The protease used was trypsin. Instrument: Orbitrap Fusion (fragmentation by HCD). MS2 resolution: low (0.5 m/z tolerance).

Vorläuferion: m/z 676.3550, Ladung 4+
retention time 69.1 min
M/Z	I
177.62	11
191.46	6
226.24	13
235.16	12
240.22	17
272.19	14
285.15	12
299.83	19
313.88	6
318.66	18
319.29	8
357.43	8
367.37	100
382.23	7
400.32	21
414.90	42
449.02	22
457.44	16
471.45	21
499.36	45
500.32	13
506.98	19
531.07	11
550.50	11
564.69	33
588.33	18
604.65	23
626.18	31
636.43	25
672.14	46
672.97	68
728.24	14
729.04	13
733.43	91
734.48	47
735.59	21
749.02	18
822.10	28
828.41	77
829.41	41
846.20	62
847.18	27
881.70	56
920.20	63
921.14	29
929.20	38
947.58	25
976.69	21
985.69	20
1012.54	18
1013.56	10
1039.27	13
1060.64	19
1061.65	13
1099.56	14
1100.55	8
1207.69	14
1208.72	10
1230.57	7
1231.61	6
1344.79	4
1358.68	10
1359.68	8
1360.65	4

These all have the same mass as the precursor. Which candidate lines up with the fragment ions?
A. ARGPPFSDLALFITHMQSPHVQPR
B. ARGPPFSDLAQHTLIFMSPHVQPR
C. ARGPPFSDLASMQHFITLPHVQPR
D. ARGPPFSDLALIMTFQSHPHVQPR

C

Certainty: almost certain, 99%
Identified fragments:
240.22	b5^2+
272.19	y2
285.15	b3
313.88	b6^2+
318.66	y5^2+
357.43	b7^2+
367.37	y6^2+
400.32	y3
414.90	b8^2+
471.45	b9^2+
499.36	y4
500.32	y4 isotope
506.98	b10^2+
531.07	y9^2+
550.50	b11^2+
564.69	y14^3+
588.33	y15^3+
604.65	y10^2+
636.43	y5
672.14	prec-H2O^4+
672.97	y11^2+
733.43	y6
734.48	y6 isotope
822.10	b15^2+
828.41	b8
829.41	b8 isotope
846.20	y14^2+
881.70	y15^2+
920.20	b17-H2O^2+
929.20	b17^2+
947.58	y8
976.69	b18-H2O^2+
985.69	b18^2+
1012.54	b10
1013.56	b10 isotope
1039.27	y18^2+
1060.64	y9
1061.65	y9 isotope
1099.56	b11
1100.55	b11 isotope
1207.69	y10
1208.72	y10 isotope
1230.57	b12
1231.61	b12 isotope
1344.79	y11
1358.68	b13
1359.68	b13 isotope